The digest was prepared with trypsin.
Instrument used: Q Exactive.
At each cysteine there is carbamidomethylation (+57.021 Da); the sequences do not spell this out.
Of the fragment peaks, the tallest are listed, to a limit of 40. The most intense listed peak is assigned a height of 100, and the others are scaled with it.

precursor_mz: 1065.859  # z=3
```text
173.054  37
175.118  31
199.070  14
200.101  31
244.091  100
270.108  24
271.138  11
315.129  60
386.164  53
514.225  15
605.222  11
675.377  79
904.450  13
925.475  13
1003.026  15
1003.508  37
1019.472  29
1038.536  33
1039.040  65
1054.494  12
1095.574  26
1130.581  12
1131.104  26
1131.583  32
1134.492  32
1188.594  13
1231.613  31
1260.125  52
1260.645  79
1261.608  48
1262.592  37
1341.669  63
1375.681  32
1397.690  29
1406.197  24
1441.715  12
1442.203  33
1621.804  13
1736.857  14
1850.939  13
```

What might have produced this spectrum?
DGAAAQYGSDAIAGVLNFVLKDDNDGGSLSVR 99%

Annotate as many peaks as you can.
173.054 -> b2, 175.118 -> y1, 200.101 -> AQ internal, 244.091 -> b3, 271.138 -> AAQ internal, 315.129 -> b4, 386.164 -> b5, 514.225 -> b6, 675.377 -> y7, 904.450 -> y9, 1003.026 -> y19^2+, 1019.472 -> y10, 1038.536 -> y20^2+, 1039.040 -> y20^2+ iso1, 1130.581 -> y22^2+, 1134.492 -> y11, 1231.613 -> y24^2+, 1260.125 -> y25^2+, 1262.592 -> y12, 1341.669 -> y26^2+, 1375.681 -> y13, 1621.804 -> y15

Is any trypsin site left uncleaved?
It contains 1, located after K21.

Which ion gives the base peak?
Assignment for m/z 244.091: b3, i.e. the first 3 residues (DGA), charge 1+.

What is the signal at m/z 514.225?
That's b6 at m/z 514.225, in other words the first 6 residues (DGAAAQ), charge 1+.

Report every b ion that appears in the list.
b2, b3, b4, b5 and b6.